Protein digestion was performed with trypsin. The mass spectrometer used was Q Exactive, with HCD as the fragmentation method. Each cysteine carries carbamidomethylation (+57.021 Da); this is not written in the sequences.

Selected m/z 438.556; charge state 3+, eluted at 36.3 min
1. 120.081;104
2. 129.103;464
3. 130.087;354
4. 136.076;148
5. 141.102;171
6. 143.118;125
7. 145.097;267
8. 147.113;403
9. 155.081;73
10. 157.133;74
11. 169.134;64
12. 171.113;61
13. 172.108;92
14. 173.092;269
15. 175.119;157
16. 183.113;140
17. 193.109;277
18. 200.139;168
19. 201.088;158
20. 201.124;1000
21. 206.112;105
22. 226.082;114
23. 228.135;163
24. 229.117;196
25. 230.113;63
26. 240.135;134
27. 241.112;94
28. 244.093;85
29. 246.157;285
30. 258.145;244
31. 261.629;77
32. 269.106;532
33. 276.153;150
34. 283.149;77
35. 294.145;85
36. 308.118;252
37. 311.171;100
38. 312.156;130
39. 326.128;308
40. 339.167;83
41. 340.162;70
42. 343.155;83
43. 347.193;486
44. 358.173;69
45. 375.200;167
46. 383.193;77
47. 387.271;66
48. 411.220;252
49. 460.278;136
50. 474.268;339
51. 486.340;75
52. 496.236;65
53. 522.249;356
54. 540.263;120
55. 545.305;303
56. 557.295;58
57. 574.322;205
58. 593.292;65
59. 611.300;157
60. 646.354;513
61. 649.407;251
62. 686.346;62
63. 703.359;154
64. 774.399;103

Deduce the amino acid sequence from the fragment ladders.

The precursor ion at m/z 438.556 carries charge 3+, so its neutral mass is 1312.646 Da.

Starting from water plus a proton (19.018), the y series reads from the C-terminus:
y1 147.113: +128.095 = K
y2 276.153: +129.040 = E
y3 347.193: +71.040 = A
y4 460.278: +113.085 = L/I
y5 574.322: +114.044 = N
y6 703.359: +129.037 = E
y7 774.399: +71.040 = A
What is left from the last y ion to MH+: 539.25 = a gap, not read here

b fragments, read from the N-terminus, starting with one proton (1.007):
b2 269.106: +268.099 = possibly H + M (order not shown)
b3 326.128: +57.022 = G
b5 540.263: +214.135 = possibly L/I + T (order not shown)
b6 611.300: +71.037 = A

That gives (268.099 Da)G(214.135 Da)AENLAEK; these steps do not settle the rest. L is written for L/I.

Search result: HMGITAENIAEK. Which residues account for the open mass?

HM weighs 268.099, for the gap of 268.099.
IT weighs 214.132, for the gap of 214.135.
The peptide's calculated mass is 1312.645 Da.

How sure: 0.99
Fragment assignments:
y1 147.113
y2 276.153
y3 347.193
y4 460.278
y5 574.322
y6 703.359
y7 774.399
b2 269.106
b3 326.128
b5 540.263
b6 611.300
y1-H2O 129.103
y1-NH3 130.087
y2-H2O 258.145
y5-NH3 557.295
b3-H2O 308.118
b5-H2O 522.249
b5-H2O 2+ 261.629
b6-H2O 593.292
a2 241.112